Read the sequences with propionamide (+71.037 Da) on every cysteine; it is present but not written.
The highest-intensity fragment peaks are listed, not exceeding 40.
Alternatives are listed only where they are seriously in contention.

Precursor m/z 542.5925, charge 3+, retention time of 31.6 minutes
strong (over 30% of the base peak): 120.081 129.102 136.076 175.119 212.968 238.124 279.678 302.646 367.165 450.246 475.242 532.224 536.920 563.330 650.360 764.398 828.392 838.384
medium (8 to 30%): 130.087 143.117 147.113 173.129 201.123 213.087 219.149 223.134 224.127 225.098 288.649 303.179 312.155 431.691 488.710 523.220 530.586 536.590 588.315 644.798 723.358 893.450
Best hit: HSLHEEENSIFQR, almost certain
Modifications: none
Elemental formula: C69H104N22O24
Calculated monoisotopic mass: 1624.7594 Da
Precursor mass error: -2.3 ppm
Backbone bonds with an ion: 11 of 12
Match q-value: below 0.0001
From protein: 5-cytosine rRNA methyltransferase NSUN4 (NSUN4, Q0V8R7)
Measured neutral mass: 1624.756 Da
Ion assignments:
ion	m/z
imm F	120.081
internal-SL-CO	173.129
y1	175.119
internal-SL	201.123
b2	225.098
b4++	238.124
b5++	302.646
y2	303.179
b6++	367.165
b7++	431.691
y3	450.246
b4	475.242
b8++	488.710
b9-H2O++	523.220
b9++	532.224
precursor-H2O+++	536.590
precursor-NH3+++	536.920
y4	563.330
y10++	644.798
y5	650.360
y6	764.398
y7	893.450

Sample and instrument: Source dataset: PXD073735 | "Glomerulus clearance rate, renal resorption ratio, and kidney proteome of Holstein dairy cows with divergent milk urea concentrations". The sample was sourced from Bos taurus. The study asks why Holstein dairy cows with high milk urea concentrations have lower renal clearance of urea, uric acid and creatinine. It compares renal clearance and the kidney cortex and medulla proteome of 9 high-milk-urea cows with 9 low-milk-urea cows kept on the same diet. Experimental condition: strain: German Holstein; material: kidney cortex and medulla; medium: total mixed ration, 15% crude protein. enzyme=trypsin. The data come from Q Exactive HF.